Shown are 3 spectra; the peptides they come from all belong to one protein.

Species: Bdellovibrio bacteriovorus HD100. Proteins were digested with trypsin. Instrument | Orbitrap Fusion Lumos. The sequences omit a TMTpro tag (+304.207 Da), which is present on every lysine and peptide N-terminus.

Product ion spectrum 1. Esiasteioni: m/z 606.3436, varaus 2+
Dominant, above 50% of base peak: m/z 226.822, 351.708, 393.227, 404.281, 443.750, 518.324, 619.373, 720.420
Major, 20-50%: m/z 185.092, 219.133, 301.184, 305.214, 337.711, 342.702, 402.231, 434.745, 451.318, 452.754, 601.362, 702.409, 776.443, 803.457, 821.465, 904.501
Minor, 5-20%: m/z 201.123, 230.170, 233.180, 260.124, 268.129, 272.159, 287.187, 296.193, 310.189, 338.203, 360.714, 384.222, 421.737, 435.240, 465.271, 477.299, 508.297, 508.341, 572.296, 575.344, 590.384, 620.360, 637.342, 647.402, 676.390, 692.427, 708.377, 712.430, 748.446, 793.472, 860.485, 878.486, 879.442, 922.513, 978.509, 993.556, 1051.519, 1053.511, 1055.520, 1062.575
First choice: VNTTTTASL
How sure: high
Marked peaks:
- 219.133: y2
- 404.281: b1
- 518.324: b2
- 619.373: b3
- 720.420: b4
- 821.465: b5
- 922.513: b6
- 993.556: b7
- 201.123: y2-H2O
- 272.159: y3-H2O
- 601.362: b3-H2O
- 702.409: b4-H2O
- 803.457: b5-H2O
- 904.501: b6-H2O
- 1062.575: b8-H2O
- 692.427: a4
- 793.472: a5
- 260.124: int TAS
- 305.214: whole tag
Looks chimeric with: ATLGEVGNAEHM[+15.9949]LR, charge 3, m/z 606.65; its peaks: y3 435.240, b2 477.299, y4 572.296, b3 590.384, b4 647.402, b5 776.443

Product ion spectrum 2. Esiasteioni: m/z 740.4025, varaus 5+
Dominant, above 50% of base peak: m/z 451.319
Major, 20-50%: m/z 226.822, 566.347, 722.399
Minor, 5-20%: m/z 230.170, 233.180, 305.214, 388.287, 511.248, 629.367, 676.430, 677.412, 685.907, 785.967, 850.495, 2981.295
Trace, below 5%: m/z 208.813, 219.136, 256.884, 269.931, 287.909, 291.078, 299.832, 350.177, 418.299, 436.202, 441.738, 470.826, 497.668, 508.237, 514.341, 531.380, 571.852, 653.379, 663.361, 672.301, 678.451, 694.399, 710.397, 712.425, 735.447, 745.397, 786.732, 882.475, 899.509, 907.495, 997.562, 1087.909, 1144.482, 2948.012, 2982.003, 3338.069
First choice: ILFGDFNNVDPSYNNLTVLDDSGKK
How sure: high
Marked peaks:
- 451.319: y1
- 470.826: y3 2+
- 514.341: y4 2+
- 571.852: y5 2+
- 629.367: y6 2+
- 685.907: y7 2+
- 735.447: y8 2+
- 785.967: y9 2+
- 418.299: b1
- 531.380: b2
- 678.451: b3
- 850.495: b5
- 997.562: b6
- 305.214: whole tag

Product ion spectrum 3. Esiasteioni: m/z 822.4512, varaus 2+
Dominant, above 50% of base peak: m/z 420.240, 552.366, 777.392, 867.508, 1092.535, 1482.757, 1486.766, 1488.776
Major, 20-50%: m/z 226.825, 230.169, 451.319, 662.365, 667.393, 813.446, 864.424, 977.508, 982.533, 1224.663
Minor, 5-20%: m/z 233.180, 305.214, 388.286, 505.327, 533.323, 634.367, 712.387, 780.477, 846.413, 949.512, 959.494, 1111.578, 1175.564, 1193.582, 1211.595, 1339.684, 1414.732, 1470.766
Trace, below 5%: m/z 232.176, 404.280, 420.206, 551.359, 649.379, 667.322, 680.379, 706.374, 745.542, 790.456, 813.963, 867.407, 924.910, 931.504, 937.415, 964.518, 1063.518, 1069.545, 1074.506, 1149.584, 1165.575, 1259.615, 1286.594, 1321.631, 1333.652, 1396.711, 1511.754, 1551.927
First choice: DLEDSIDTK
How sure: high
Marked peaks:
- 451.319: y1
- 552.366: y2
- 667.393: y3
- 780.477: y4
- 867.508: y5
- 982.533: y6
- 1111.578: y7
- 1224.663: y8
- 420.240: b1
- 533.323: b2
- 662.365: b3
- 777.392: b4
- 864.424: b5
- 977.508: b6
- 1092.535: b7
- 1193.582: b8
- 649.379: y3-H2O
- 964.518: y6-H2O
- 846.413: b5-H2O
- 959.494: b6-H2O
- 1175.564: b8-H2O
- 505.327: a2
- 634.367: a3
- 949.512: a6
- 813.446: precursor-H2O 2+
- 305.214: whole tag

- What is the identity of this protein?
  Prepilin-type N-terminal cleavage/methylation domain-containing protein (Bd2210, Q6ML13).

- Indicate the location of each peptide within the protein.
  DLEDSIDTK (45-53), ILFGDFNNVDPSYNNLTVLDDSGKK (58-82), VNTTTTASL (320-328).

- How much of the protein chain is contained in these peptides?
  Residues covered: 43; residues in the protein: 328; coverage: 13%.